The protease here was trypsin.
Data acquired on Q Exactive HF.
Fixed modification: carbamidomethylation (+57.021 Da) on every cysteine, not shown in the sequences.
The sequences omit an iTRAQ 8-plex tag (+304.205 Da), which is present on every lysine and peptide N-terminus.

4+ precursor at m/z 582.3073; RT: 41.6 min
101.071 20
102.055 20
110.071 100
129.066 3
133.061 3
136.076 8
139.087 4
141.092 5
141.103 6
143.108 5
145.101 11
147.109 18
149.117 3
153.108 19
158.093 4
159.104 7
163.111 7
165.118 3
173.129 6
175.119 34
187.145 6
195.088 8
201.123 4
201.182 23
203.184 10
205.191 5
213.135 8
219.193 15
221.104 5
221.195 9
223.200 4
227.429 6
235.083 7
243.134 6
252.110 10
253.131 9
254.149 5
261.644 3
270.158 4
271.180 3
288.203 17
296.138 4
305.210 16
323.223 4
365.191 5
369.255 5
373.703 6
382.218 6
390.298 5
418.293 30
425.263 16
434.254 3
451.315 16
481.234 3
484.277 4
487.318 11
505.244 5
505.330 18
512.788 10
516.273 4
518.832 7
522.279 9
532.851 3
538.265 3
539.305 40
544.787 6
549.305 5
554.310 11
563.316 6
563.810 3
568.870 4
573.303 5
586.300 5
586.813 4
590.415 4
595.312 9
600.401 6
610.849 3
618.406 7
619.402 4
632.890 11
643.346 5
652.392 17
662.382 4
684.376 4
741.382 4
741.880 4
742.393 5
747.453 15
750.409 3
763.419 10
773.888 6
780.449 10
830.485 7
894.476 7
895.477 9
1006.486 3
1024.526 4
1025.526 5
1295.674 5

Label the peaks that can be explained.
[(175.12, "y1"), (288.20, "y2"), (425.26, "y3"), (213.14, "y3 2+"), (539.31, "y4"), (270.16, "y4 2+"), (652.39, "y5"), (780.45, "y6"), (895.48, "y7"), (1024.53, "y8"), (1295.67, "y11"), (418.29, "b1"), (505.33, "b2"), (618.41, "b3"), (747.45, "b4"), (894.48, "b5"), (516.27, "b6 2+"), (544.79, "b7 2+"), (595.31, "b8 2+"), (773.89, "b11 2+"), (158.09, "y1-NH3"), (271.18, "y2-NH3"), (522.28, "y4-NH3"), (261.64, "y4-NH3 2+"), (763.42, "y6-NH3"), (382.22, "y6-NH3 2+"), (487.32, "b2-H2O"), (600.40, "b3-H2O"), (586.30, "b8-H2O 2+"), (390.30, "a1"), (590.42, "a3"), (173.13, "internal SI-CO"), (195.09, "internal HG"), (201.12, "internal SI"), (243.13, "internal IE"), (252.11, "internal NH"), (296.14, "internal HGT"), (365.19, "internal LNH"), (101.07, "immonium Q"), (102.06, "immonium E"), (110.07, "immonium H")]

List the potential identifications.
ISIEM[+15.9949]HGTLEDQLNHLR
Probability correct: 99%

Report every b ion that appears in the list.
b1, b2, b3, b4, b5, b6, b7, b8 and b11.

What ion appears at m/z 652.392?
m/z 652.392: y5, the last 5 residues (LNHLR), charge 1+.